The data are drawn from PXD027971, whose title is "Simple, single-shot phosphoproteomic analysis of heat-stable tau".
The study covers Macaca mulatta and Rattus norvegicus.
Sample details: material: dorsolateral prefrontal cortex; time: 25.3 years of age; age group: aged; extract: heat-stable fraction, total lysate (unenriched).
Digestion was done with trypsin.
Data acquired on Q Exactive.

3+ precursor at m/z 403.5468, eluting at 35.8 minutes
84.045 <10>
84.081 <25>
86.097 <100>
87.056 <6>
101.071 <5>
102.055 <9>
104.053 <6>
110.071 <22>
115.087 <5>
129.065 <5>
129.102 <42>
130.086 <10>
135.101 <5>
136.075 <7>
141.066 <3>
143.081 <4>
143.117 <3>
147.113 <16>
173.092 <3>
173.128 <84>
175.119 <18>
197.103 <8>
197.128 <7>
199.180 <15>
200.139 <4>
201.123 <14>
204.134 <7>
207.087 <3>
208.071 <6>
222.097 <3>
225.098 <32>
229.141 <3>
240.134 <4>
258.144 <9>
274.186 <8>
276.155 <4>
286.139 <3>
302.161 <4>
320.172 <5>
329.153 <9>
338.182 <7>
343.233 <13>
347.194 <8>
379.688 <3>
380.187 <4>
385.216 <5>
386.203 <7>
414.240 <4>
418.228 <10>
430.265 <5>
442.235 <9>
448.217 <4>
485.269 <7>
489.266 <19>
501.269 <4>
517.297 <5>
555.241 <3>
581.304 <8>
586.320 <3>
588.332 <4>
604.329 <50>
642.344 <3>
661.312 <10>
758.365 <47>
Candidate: IISHPGPSSEGK
Probability correct: 0.90
Modified residues: none
Molecular formula: C52H85N15O18
Intensity explained: 43%
Bond coverage: 5 of 11
Neutral mass: 1207.619 Da
Stretches of unproven order: I1-S3, G6-E10
Peak annotations:
mz,ion
147.113,y(1)+
204.134,y(2)+
661.312,y(7)+
758.365,y(8)+
379.688,y(8)++
448.217,y(9)++
129.102,y(1)-H2O+
130.086,y(1)-NH3+
199.180,a(2)+
320.172,int ISH-H2O
338.182,int ISH
555.241,int PGPSSE
84.045,Imm-E-H2O
84.081,Imm-K-NH3
86.097,Imm-L/I
102.055,Imm-E
110.071,Imm-H
Further peaks fit a co-eluting peptide: SLSSSPVK, 2+, precursor 402.73. Ions: b(2)+ 201.123, y(3)+ 343.233, y(4)+ 430.265, y(5)+ 517.297, y(6)+ 604.329